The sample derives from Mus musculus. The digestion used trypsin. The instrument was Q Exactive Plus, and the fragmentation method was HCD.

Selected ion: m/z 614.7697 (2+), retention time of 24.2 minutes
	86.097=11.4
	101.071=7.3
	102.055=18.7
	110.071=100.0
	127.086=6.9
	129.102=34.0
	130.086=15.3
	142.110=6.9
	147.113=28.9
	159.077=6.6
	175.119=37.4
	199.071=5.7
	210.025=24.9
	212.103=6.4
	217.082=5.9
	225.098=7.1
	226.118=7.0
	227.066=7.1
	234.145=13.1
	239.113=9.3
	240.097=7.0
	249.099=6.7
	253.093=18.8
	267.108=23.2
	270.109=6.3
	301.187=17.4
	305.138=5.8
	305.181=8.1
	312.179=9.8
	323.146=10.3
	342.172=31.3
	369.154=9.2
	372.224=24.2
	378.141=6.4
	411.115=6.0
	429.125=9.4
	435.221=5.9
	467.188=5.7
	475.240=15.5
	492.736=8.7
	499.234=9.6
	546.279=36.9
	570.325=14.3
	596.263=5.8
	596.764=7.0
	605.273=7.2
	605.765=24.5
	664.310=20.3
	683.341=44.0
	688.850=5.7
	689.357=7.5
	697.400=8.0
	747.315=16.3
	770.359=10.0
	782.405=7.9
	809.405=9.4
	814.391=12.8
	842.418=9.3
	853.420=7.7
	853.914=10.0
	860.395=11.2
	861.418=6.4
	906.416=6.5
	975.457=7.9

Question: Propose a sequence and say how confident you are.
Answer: EDDSVHAYHR
Chance of being right: 0.99

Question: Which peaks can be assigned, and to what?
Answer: y1 at 175.12; y2 at 312.18; y3 at 475.24; y4 at 546.28; y5 at 683.34; y5++ at 342.17; y6 at 782.41; y7++ at 435.22; y8++ at 492.74; b2-H2O at 227.07; b4-H2O at 429.13; a1 at 102.06; a2 at 217.08; parent-H2O++ at 605.77; H immonium at 110.07